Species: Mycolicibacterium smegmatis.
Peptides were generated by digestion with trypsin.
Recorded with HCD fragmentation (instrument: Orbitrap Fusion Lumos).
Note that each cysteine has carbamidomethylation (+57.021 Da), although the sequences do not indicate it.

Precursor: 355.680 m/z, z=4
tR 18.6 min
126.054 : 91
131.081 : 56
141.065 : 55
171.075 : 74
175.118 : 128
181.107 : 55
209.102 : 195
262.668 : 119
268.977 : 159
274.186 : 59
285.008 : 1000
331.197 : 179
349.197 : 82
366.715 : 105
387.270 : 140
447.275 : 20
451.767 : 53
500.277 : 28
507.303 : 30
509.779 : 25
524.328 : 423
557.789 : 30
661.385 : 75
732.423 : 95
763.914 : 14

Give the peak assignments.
[(175.118, "y1 +R"), (274.186, "y2 +V"), (387.270, "y3 +L"), (524.328, "y4 +H"), (262.668, "y4++"), (661.385, "y5 +H"), (331.197, "y5++"), (732.423, "y6 +A"), (366.715, "y6++"), (451.767, "y8++ +GI"), (507.303, "y4-NH3"), (500.277, "y9-H2O++"), (557.789, "y10-H2O++"), (181.107, "int(AH-CO)"), (209.102, "int(AH)")]

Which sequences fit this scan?
ESADDGIAHHLVR - very strong, 99%

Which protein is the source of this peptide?
Probable M18 family aminopeptidase 2 (apeB, I7FLC6), residues 127 to 139.

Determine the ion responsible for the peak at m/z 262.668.
What appears at m/z 262.668 is y4++, namely the last 4 residues (HLVR), charge 2+.